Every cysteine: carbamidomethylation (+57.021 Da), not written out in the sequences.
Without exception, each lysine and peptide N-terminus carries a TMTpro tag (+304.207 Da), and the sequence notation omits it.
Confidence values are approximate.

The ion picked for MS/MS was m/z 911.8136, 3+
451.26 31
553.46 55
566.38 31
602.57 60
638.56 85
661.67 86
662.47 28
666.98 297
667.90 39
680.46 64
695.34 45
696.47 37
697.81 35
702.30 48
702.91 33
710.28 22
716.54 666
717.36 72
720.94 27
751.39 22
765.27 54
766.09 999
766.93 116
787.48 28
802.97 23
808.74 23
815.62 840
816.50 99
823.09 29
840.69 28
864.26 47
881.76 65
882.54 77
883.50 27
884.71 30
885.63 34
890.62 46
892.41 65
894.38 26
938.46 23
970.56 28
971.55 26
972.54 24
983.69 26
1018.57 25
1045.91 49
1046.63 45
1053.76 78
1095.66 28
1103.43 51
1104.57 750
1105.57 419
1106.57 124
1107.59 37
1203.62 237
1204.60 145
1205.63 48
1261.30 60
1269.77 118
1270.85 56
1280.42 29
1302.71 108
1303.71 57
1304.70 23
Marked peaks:
- b9 2+, 638.56
- b10 2+, 666.98
- b3, 680.46
- b11 2+, 716.54
- b12 2+, 766.09
- b13 2+, 815.62
- b5, 890.62
- y8, 892.41
- b6, 1018.57
- y10, 1104.57
- y10 isotope, 1105.57
- y11, 1203.62
- y12, 1302.71
- y12 isotope, 1303.71
Peptide call: M(ox)VEPIQGEAGVVVPDPGYLMGVR
Probability correct: 90%
Mods: oxidation on M1 | Theoretical neutral mass: 2732.4202 Da | Explained intensity: 66% | Cleavages seen: 9 of 22 | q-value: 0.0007 | Protein: Ornithine aminotransferase, mitochondrial (OAT, P04181) | Taxon: Homo sapiens | Precursor neutral mass: 2732.419 Da | Cleavage: one end was not made by the enzyme

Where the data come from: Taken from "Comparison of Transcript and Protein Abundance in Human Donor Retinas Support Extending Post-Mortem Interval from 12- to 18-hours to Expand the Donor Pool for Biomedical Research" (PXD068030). In terms of species, the sample is from Homo sapiens. Sample conditions: material: retina (macular punch inferior to fovea); mixed in multiplex: post-mortem interval 12 h and 18 h, 7 donors; fraction: high pH fraction 26% acetonitrile. Protease: trypsin. Note that the data were acquired on Orbitrap Eclipse with CID fragmentation. The fragment scans are low resolution (about ±0.5 m/z).